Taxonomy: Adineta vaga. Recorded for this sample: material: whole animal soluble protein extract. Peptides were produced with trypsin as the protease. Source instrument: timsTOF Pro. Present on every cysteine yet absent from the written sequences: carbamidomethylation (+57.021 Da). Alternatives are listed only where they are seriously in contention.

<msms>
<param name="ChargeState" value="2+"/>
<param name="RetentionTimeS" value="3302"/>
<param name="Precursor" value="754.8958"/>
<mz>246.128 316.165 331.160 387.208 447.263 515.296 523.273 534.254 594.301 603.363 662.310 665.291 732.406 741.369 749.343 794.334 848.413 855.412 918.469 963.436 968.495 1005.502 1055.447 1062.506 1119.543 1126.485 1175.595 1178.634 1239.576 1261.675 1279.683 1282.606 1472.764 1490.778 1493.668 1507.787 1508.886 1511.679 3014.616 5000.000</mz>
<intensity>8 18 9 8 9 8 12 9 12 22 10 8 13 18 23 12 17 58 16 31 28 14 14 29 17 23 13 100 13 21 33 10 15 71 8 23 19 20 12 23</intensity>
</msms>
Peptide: ILYNSGEEPAFIR, very likely, 90%
Calculated mass: 1507.7671 Da
Error: +6.6 ppm
Intensity explained: 11%
Bonds covered: 6 of 12
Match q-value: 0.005
Residues whose order the peaks leave open: G6-E7, P9-R13
Fragment ions: 603.363 (y5), 732.406 (y6), 918.469 (y8), 1005.502 (y9), 1119.543 (y10), 1282.606 (y11)